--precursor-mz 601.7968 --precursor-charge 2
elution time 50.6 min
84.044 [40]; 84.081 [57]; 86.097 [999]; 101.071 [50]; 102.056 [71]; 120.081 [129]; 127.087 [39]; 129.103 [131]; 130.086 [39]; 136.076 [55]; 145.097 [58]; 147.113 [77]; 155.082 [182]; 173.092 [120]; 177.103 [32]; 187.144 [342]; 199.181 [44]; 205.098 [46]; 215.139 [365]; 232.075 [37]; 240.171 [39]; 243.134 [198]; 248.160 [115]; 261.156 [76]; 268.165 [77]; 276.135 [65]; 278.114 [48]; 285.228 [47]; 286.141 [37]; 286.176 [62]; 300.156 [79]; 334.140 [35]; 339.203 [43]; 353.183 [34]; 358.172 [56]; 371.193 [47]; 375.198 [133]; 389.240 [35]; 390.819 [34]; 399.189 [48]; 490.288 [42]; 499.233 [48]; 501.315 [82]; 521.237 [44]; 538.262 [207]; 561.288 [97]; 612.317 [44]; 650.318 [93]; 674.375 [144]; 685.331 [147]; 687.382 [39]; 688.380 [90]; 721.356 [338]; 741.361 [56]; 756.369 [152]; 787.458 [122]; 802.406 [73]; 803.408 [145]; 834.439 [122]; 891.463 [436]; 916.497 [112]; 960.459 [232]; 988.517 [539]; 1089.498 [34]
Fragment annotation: imm. E-H2O = 84.04, imm. K-NH3 = 84.08, imm. L/I = 86.10, imm. E = 102.06, imm. F = 120.08, y1-H2O = 129.10, y1-NH3 = 130.09, imm. Y = 136.08, y1 = 147.11, a2 = 215.14, b2 = 243.13, y2 = 261.16, int GFA = 276.14, b3 = 300.16, int EGF = 334.14, y3-NH3 = 358.17, y3 = 375.20, y4-NH3 = 521.24, y4 = 538.26, y5 = 685.33, y6 = 756.37, y8 = 960.46, y9 = 1089.50
Possible sequences:
1. IEGFAFYNNK (confidence 0.99)
Chemical formula: C57H79N13O16; Calculated mass: 1201.5768 Da; Precursor mass error: +1.9 ppm; Matched intensity: 45%; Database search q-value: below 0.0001; Protein: Leucine-rich repeat domain-containing protein (FUT82_03380, A0A0B7GWD2); Location: 96-105; Order not shown by the fragments: none
Likely also present: TLPGIAC(cam)LETK, 2+, precursor 601.83. Ions: y2 = 248.16, y4 = 490.29, y5 = 650.32, y6 = 721.36, y7 = 834.44, y8 = 891.46, y9 = 988.52

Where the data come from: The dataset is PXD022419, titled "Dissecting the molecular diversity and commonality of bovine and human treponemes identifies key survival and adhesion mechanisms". Conditions of this sample: organism: Treponema phagedenis; material: cell pellet. The peptides result from digestion with trypsin. Instrument | Q Exactive.